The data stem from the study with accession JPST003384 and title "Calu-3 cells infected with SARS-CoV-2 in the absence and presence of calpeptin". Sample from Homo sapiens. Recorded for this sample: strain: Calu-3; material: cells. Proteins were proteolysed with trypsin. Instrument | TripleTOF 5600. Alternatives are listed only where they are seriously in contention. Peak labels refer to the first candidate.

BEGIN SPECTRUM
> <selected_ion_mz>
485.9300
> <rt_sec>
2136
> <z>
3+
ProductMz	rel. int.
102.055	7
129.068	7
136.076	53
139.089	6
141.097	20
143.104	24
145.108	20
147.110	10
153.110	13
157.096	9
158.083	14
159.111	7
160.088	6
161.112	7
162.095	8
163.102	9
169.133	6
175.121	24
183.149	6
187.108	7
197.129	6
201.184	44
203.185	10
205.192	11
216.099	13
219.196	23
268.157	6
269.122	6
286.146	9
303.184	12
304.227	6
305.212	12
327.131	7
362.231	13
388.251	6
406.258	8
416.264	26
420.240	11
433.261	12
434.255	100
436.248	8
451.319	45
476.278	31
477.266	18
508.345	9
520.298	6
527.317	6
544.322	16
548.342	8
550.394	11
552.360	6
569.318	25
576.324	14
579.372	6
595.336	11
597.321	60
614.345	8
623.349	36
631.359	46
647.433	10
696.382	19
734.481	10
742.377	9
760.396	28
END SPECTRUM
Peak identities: 175.121 = y1 | 416.264 = y3 | 544.322 = y4 | 631.359 = y5 | 760.396 = y6 | 434.255 = b1 | 597.321 = b2 | 696.382 = b3 | 286.146 = y2-NH3 | 742.377 = y6-H2O | 406.258 = a1 | 569.318 = a2 | 216.099 = int(SQ) | 102.055 = imm E | 136.076 = imm Y | 305.212 = cleaved tag
Candidates:
1) [+304.2054]-EYVESQLQR, near certain
Precursor error: +0.7 ppm
Share of listed intensity explained: 43%
From protein: Thioredoxin domain-containing protein 5 (TXNDC5, Q8NBS9)
Taxon: Homo sapiens
Measured neutral mass: 1454.768 Da
Order taken from the database: L7-Q8